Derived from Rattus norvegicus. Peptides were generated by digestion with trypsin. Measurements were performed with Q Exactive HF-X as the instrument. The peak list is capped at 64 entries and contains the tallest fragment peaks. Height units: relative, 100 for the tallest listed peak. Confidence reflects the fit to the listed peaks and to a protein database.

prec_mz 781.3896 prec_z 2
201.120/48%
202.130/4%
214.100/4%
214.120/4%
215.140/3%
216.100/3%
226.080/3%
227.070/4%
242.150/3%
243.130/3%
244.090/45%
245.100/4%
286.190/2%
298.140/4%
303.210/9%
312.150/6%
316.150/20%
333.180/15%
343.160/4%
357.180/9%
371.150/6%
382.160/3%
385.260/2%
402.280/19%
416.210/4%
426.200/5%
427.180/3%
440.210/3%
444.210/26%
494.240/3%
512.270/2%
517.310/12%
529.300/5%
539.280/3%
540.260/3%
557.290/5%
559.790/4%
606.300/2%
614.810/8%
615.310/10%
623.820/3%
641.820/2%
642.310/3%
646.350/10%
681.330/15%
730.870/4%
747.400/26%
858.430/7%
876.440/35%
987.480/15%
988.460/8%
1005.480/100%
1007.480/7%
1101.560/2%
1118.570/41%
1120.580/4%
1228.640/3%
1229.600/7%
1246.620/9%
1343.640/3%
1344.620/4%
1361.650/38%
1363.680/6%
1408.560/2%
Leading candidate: TVDQIEETEDVKR
Confidence: high
Molecular formula: C64H108N18O27
Mass error: +1.0 ppm
Matched intensity: 85%
Cleavages seen: 11 of 12
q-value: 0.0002
Termini: one end was not made by the enzyme
Stretches of unproven order: K12-R13
Peak labels:
| m/z | ion |
|---|---|
| 201.120 | b(2) |
| 242.150 | int QI |
| 244.090 | int DQ |
| 286.190 | y(2)-17 |
| 298.140 | b(3)-18 |
| 303.210 | y(2) |
| 316.150 | b(3) |
| 343.160 | int VDQ |
| 385.260 | y(3)-17 |
| 402.280 | y(3) |
| 416.210 | a(4) |
| 426.200 | b(4)-18 |
| 427.180 | b(4)-17 |
| 444.210 | b(4) |
| 494.240 | y(8)-18(2+) |
| 517.310 | y(4) |
| 529.300 | a(5) |
| 539.280 | b(5)-18 |
| 540.260 | b(5)-17 |
| 557.290 | b(5) |
| 559.790 | y(9)(2+) |
| 614.810 | y(10)-18(2+) |
| 615.310 | y(10)-17(2+) |
| 623.820 | y(10)(2+) |
| 646.350 | y(5) |
| 681.330 | y(11)(2+) |
| 730.870 | y(12)(2+) |
| 747.400 | y(6) |
| 858.430 | y(7)-18 |
| 876.440 | y(7) |
| 987.480 | y(8)-18 |
| 988.460 | y(8)-17 |
| 1005.480 | y(8) |
| 1101.560 | y(9)-17 |
| 1118.570 | y(9) |
| 1228.640 | y(10)-18 |
| 1229.600 | y(10)-17 |
| 1246.620 | y(10) |
| 1343.640 | y(11)-18 |
| 1344.620 | y(11)-17 |
| 1361.650 | y(11) |